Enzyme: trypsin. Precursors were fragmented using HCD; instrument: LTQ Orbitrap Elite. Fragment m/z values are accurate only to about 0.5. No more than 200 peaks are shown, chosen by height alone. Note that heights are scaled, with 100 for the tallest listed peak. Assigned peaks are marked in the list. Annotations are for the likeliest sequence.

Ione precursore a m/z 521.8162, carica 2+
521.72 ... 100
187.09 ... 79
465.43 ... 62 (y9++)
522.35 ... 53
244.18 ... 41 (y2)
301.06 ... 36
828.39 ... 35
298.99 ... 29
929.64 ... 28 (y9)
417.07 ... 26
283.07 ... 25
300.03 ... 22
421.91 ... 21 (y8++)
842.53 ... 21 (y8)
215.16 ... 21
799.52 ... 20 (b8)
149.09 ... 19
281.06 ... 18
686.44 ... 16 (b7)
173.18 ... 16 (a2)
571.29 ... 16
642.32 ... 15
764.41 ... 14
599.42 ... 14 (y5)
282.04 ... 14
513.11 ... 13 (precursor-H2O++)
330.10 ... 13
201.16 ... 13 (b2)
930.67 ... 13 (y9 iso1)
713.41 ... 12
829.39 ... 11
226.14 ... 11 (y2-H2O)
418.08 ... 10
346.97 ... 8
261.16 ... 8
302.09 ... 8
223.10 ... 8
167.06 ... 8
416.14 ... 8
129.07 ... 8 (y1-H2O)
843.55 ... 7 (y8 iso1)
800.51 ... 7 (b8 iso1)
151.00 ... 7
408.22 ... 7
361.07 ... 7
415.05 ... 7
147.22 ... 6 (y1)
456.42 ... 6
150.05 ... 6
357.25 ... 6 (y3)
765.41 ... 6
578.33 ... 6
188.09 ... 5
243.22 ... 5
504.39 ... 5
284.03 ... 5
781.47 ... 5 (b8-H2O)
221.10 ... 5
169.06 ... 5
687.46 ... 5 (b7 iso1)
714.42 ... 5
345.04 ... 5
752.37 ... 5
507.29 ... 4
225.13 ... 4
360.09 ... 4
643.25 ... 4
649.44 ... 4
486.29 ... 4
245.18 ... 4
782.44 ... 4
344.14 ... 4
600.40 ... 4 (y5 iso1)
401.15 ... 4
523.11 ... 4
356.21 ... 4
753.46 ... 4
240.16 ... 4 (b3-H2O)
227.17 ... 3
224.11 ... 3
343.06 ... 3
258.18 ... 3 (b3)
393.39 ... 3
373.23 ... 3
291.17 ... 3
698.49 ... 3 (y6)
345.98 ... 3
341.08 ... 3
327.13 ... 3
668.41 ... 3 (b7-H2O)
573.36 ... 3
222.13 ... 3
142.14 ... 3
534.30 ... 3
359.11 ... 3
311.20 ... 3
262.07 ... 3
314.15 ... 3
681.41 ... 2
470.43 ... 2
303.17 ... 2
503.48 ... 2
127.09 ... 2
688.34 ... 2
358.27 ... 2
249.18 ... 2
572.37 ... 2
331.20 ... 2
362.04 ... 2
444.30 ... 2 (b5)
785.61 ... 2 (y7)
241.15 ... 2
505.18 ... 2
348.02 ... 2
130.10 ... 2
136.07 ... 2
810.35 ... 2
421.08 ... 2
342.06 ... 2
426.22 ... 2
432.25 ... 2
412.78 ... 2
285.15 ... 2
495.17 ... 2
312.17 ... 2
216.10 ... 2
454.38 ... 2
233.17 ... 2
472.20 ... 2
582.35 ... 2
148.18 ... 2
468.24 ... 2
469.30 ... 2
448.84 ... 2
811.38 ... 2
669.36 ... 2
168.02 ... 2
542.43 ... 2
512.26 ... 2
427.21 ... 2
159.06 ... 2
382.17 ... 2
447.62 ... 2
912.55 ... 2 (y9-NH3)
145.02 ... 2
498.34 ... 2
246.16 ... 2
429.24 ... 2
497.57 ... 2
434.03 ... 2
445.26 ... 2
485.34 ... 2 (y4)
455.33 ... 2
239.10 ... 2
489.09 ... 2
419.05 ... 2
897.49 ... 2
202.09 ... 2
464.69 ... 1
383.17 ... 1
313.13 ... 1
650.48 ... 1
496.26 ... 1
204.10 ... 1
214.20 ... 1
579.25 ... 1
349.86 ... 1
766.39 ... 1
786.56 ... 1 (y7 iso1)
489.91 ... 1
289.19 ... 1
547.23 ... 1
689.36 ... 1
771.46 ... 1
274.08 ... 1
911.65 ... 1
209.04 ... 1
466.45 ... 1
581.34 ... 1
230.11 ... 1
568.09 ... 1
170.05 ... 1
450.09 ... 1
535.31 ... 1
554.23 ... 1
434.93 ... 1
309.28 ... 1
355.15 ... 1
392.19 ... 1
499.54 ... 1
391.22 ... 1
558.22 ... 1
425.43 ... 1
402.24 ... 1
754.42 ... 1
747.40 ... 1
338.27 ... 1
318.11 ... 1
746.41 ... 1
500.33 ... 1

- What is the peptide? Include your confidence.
  ISGSVNKIPK [0.99]

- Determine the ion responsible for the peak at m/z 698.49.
  The peak at m/z 698.49 is assigned to y6, which represents the last 6 residues (VNKIPK), charge 1+.